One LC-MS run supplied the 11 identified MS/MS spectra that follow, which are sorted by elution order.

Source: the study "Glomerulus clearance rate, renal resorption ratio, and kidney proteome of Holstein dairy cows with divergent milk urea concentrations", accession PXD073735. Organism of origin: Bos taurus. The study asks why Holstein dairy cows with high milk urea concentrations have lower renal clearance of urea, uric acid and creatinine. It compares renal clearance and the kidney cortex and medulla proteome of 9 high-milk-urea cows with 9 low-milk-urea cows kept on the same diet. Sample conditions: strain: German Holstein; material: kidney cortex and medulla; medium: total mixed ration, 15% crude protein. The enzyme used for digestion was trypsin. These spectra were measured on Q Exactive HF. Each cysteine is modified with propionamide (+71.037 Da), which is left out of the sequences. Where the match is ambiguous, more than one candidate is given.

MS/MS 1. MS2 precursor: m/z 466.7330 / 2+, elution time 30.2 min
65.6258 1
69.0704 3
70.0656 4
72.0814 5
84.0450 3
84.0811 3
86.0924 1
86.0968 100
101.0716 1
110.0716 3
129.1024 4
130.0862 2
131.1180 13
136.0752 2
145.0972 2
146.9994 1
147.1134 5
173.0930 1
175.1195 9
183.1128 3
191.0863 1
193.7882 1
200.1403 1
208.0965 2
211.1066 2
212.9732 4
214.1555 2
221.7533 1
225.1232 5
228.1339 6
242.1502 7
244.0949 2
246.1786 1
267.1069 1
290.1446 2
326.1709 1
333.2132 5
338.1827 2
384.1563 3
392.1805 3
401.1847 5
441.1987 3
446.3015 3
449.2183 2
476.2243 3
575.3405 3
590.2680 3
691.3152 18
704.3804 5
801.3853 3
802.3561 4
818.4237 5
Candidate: LQTNWDR
Posterior probability: 0.98
PTMs: none; Cleavages seen: 5 of 6; Protein: Spartin (SPART, A0JNJ3); Location: 335-341; Neutral mass: 931.451 Da
Fragment ions: 84.0450 immonium Q-17; 86.0968 immonium L/I; 101.0716 immonium Q; 175.1195 y1; 214.1555 a2; 225.1232 b2-17; 242.1502 b2; 290.1446 y2; 326.1709 b3-17; 401.1847 y6-18^2; 476.2243 y3; 590.2680 y4; 691.3152 y5; 802.3561 y6-17

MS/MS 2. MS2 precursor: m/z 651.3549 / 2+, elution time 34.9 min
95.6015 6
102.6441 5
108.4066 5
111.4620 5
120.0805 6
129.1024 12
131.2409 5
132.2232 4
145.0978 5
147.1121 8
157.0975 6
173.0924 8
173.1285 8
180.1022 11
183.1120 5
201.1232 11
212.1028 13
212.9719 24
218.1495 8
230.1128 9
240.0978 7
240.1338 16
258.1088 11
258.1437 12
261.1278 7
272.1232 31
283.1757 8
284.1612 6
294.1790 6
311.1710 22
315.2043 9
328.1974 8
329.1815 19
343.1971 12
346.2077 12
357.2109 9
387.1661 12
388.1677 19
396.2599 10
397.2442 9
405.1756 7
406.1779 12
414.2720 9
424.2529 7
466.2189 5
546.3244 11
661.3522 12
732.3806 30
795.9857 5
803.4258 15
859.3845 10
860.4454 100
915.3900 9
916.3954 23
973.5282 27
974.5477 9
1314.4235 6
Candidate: VGTALGAADTVQAK
Posterior probability: 0.99
PTMs: none; Cleavages seen: 11 of 13; Protein: Multidrug and toxin extrusion protein (SLC47A2, A0A3Q1MWZ9); Location: 316-329; Neutral mass: 1300.695 Da
Fragment ions: 129.1024 a2; 145.0978 int. TA-28; 147.1121 y1; 157.0975 b2; 173.0924 int. TA; 201.1232 y2-17; 212.1028 int. GTA-18; 218.1495 y2; 230.1128 int. GTA; 240.1338 b3-18; 258.1088 int. AAD; 258.1437 b3; 311.1710 b4-18; 328.1974 y3-18; 329.1815 b4; 343.1971 int. GTAL; 346.2077 y3; 424.2529 b5-18; 546.3244 y5; 661.3522 y6; 732.3806 y7; 803.4258 y8; 860.4454 y9; 973.5282 y10

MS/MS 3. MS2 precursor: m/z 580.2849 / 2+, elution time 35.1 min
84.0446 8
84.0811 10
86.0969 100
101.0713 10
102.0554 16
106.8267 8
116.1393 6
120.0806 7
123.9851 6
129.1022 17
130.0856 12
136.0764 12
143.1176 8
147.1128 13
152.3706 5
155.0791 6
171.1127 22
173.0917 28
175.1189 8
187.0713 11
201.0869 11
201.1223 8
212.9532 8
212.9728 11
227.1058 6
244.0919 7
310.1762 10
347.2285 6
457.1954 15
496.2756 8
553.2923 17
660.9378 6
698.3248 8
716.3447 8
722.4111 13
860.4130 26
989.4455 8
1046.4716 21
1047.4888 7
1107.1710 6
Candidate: LGEGSYGSVYK
Posterior probability: 0.99
PTMs: none; Cleavages seen: 7 of 10; Protein: Serine/threonine-protein kinase 4 (STK4, Q5E9L6); Location: 36-46; Neutral mass: 1158.555 Da
Fragment ions: 84.0446 immonium E-18; 84.0811 immonium K-17; 86.0969 immonium L/I; 102.0554 immonium E; 129.1022 y1-18; 130.0856 y1-17; 136.0764 immonium Y; 143.1176 a2; 147.1128 y1; 171.1127 b2; 187.0713 int. GE; 244.0919 int. GEG; 310.1762 y2; 496.2756 y4; 553.2923 y5; 860.4130 y8; 989.4455 y9; 1046.4716 y10

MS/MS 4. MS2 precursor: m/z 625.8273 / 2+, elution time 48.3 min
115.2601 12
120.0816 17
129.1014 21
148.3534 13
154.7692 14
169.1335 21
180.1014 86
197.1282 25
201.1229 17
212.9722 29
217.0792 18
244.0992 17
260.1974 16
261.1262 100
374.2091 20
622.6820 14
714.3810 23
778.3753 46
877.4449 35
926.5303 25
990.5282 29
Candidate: LM(ox)LVAM(ox)ANDLK
Posterior probability: 0.90
PTMs: oxidation on M2 and oxidation on M6; Cleavages seen: 4 of 10; Protein: Dehydrogenase/reductase 7 (DHRS7, A0AAA9SJP4); Location: 272-282; Neutral mass: 1249.640 Da
Fragment ions: 129.1014 y1-18; 197.1282 b2-64; 260.1974 y2; 261.1262 b2; 374.2091 b3; 714.3810 y7-64; 778.3753 y7; 877.4449 y8; 926.5303 y9-64; 990.5282 y9

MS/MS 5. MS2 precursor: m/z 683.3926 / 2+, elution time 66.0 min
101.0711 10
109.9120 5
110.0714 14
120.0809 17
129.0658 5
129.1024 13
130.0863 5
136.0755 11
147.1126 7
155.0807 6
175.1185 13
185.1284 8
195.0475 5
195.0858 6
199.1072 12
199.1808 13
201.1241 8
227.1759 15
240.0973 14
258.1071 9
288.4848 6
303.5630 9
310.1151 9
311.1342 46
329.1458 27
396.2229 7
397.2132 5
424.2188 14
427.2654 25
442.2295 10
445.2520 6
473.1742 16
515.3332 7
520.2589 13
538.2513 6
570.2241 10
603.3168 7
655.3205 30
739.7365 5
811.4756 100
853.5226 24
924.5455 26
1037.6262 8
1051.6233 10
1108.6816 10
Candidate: EQALLPVNNVLR
Posterior probability: 0.90
PTMs: none; Cleavages seen: 5 of 11; Protein: Myotubularin related protein 6 (MTMR6, A0AAA9S5S3); Location: 610-621; Neutral mass: 1364.771 Da
Fragment ions: 101.0711 immonium Q; 175.1185 y1; 185.1284 int. AL; 199.1808 int. LL-28; 227.1759 int. LL; 240.0973 b2-18; 258.1071 b2; 311.1342 b3-18; 329.1458 b3; 424.2188 b4-18; 442.2295 b4; 811.4756 y7; 924.5455 y8; 1108.6816 y10

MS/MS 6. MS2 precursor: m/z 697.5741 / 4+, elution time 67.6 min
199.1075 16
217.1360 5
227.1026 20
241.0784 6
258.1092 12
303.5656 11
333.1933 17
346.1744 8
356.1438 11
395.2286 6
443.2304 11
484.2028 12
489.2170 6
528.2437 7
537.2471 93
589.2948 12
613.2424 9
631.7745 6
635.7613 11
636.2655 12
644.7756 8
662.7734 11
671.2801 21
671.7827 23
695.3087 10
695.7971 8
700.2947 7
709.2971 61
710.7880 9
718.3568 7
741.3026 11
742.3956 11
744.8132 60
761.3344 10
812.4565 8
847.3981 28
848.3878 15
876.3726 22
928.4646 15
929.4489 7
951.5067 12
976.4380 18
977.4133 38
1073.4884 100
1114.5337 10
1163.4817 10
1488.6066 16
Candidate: FPTLEHCCTGGEALLPEEQEQWK
Posterior probability: 0.90
PTMs: only the fixed ones; Cleavages seen: 10 of 22; Protein: Acyl-coenzyme A synthetase ACSM1, mitochondrial (ACSM1, Q9BEA2); Location: 334-356; Neutral mass: 2786.267 Da
Fragment ions: 199.1075 int. PT; 217.1360 a2; 227.1026 int. PE; 258.1092 int. EQ; 333.1933 y2; 346.1744 b3; 356.1438 int. PEE; 484.2028 int. PEEQ; 528.2437 y8-18^2; 537.2471 y8^2; 613.2424 int. PEEQE; 635.7613 b11-18^2; 636.2655 b11-18^2+i; 644.7756 b11^2; 700.2947 b12-18^2; 709.2971 b12^2; 718.3568 y5; 741.3026 int. PEEQEQ; 744.8132 b13^2; 847.3981 y6; 848.3878 y21^3; 976.4380 y7; 1073.4884 y8; 1488.6066 b13

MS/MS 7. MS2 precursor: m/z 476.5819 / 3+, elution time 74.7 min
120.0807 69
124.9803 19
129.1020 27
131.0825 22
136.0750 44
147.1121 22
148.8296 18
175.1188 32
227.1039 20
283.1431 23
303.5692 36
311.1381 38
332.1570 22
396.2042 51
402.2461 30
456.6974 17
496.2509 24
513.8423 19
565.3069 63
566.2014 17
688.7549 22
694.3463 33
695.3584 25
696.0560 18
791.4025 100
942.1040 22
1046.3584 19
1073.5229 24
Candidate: GGVFYIPEYLNR
Posterior probability: 0.90
PTMs: none; Cleavages seen: 5 of 11; Protein: 5'-AMP-activated protein kinase catalytic subunit alpha-2 (PRKAA2, F1MQV7); Location: 228-239; Neutral mass: 1426.724 Da
Fragment ions: 120.0807 immonium F; 136.0750 immonium Y; 175.1188 y1; 227.1039 int. PE; 283.1431 int. FY-28; 311.1381 int. FY; 396.2042 y6^2; 402.2461 y3; 565.3069 y4; 694.3463 y5; 791.4025 y6

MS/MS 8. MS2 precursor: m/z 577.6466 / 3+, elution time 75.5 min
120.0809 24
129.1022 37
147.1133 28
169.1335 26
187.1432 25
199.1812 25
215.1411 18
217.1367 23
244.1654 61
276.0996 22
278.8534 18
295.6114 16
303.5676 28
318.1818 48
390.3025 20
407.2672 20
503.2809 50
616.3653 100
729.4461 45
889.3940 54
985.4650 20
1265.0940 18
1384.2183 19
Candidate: IMTLEEGDIILTGTPK
Posterior probability: 0.90
PTMs: none; Cleavages seen: 6 of 15; Protein: Oxaloacetate tautomerase FAHD1, mitochondrial (FAHD1, Q2HJ98); Location: 176-191; Neutral mass: 1729.918 Da
Fragment ions: 129.1022 y1-18; 147.1133 y1; 217.1367 a2; 244.1654 y2; 318.1818 a3; 503.2809 y5; 616.3653 y6; 729.4461 y7; 889.3940 b8

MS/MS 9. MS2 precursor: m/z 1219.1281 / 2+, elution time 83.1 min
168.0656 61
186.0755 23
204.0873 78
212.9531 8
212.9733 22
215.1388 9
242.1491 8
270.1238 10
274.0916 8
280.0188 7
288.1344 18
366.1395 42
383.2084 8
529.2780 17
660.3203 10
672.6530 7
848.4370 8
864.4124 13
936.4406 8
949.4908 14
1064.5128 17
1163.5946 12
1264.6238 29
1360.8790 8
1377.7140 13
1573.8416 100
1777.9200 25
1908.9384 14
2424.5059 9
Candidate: WTLQMGFPVITVDTNTGTISQK
Posterior probability: 0.90
PTMs: none; Cleavages seen: 10 of 21; Protein: Aminopeptidase N (ANPEP, P79098); Location: 541-562; Neutral mass: 2436.242 Da
Fragment ions: 215.1388 int. TL; 242.1491 int. LQ; 270.1238 b2-18; 288.1344 b2; 383.2084 b3-18; 529.2780 b4; 660.3203 b5; 848.4370 y8; 864.4124 b7; 949.4908 y9; 1064.5128 y10; 1163.5946 y11; 1264.6238 y12; 1377.7140 y13; 1573.8416 y15; 1777.9200 y17; 1908.9384 y18

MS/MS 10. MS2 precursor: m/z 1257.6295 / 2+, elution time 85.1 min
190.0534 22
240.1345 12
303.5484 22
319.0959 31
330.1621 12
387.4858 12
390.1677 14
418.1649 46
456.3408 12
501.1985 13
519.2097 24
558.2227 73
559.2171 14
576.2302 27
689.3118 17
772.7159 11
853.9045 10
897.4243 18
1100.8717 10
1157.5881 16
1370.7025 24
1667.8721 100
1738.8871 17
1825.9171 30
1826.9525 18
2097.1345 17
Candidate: (ac)-M(ox)EVTGLSAPTVNVFISSSLNSFR
Posterior probability: 0.90
PTMs: acetylation on the N-terminus and oxidation on M1; Cleavages seen: 10 of 22; Protein: Tubulin-folding cofactor B (TBCB, Q5E951); Location: 1-23; Neutral mass: 2513.244 Da
Fragment ions: 190.0534 b1; 319.0959 b2; 330.1621 int. EVT; 390.1677 a3; 418.1649 b3; 501.1985 b4-18; 519.2097 b4; 558.2227 b5-18; 576.2302 b5; 689.3118 b6; 1157.5881 y10; 1370.7025 y12; 1667.8721 y15; 1738.8871 y16; 1825.9171 y17; 2097.1345 y20

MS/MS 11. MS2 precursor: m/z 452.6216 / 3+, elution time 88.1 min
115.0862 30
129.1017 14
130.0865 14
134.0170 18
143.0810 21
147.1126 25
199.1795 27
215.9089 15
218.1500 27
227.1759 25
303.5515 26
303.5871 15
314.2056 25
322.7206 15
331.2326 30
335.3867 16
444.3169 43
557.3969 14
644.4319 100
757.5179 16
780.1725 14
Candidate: AALLETLSLLLAK
Posterior probability: 0.99
PTMs: none; Cleavages seen: 8 of 12; Neutral mass: 1354.843 Da
Fragment ions: 115.0862 a2; 129.1017 y1-18; 130.0865 y1-17; 143.0810 b2; 147.1126 y1; 199.1795 int. LL-28; 218.1500 y2; 227.1759 int. LL; 314.2056 y3-17; 322.7206 y6^2; 331.2326 y3; 444.3169 y4; 557.3969 y5; 644.4319 y6; 757.5179 y7